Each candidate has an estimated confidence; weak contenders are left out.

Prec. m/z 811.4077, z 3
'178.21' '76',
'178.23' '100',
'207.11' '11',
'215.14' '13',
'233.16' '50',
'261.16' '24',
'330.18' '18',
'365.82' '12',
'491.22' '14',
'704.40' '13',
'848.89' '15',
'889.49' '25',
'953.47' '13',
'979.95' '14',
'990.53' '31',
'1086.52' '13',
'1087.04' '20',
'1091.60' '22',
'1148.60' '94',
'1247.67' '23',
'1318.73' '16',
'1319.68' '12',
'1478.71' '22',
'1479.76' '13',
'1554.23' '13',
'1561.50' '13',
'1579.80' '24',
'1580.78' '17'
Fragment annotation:
704.40	y(5)
889.49	y(7) +GQ
990.53	y(8) +T
1148.60	y(10) +GT
1247.67	y(11) +V
1318.73	y(12) +A
1478.71	y(13) +C(+57.02)
1579.80	y(14) +T
1086.52	y(19)++
261.16	b(2) +FL
330.18	b(3)-H2O
233.16	a(2)
215.14	internal LT
Ranking: {"FLSFMNLTC(+57.02)AVGTTGQK(+114.04)SISR": 0.90}
Modifications: carbamidomethylation on C9 and a diglycine remnant of ubiquitin on K17
Cleavages seen: 9 of 20
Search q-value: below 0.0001
Protein's organism: Homo sapiens
Measured neutral mass: 2431.201 Da

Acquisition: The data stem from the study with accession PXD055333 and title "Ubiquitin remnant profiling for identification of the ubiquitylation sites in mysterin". Organism of origin: Homo sapiens. Recorded for this sample: strain: HEK293T; material: cells; genotype: mysterin RZ finger mutant (H4509A) overexpression; extract: K-ε-GG ubiquitin remnant peptide enrichment. The protease here was trypsin. Acquisition details: instrument Orbitrap Fusion Lumos, fragmentation HCD.